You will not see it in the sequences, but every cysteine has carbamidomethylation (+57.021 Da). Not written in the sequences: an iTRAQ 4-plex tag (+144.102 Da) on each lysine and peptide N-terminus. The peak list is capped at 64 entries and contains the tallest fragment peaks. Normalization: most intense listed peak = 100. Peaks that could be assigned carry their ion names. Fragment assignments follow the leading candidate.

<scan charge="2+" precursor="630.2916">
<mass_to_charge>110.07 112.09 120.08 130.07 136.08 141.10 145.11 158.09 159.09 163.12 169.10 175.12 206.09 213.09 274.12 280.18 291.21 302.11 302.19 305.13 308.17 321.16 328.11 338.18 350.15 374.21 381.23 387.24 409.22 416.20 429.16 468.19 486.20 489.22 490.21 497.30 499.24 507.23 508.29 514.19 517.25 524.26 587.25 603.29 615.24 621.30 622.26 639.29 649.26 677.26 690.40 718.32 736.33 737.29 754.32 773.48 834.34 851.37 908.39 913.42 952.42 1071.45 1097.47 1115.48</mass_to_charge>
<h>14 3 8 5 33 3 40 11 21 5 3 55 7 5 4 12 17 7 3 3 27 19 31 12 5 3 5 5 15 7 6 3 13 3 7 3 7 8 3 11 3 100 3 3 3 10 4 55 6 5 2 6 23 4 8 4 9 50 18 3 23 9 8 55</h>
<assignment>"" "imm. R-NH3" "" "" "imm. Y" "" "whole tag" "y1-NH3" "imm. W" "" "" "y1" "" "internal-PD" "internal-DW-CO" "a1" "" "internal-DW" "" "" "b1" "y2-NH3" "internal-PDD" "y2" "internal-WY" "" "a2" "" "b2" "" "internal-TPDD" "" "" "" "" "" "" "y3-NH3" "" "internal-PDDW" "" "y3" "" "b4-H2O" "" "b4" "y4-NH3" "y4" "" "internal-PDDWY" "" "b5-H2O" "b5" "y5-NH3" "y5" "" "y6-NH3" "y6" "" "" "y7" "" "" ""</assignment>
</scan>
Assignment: YTPDDWYR (confident, 99%)
Theoretical neutral mass: 1258.5740 Da | Mass error: -4.3 ppm | Share of listed intensity explained: 73% | Organism: Mus musculus | Order taken from the database: none

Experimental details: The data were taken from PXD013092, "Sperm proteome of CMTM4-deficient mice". The sample is from Mus musculus. Recorded for this sample: material: sperm; itraq mix: Cmtm4 knockout and wild type. Proteolytic enzyme: trypsin. Spectra were acquired on Q Exactive.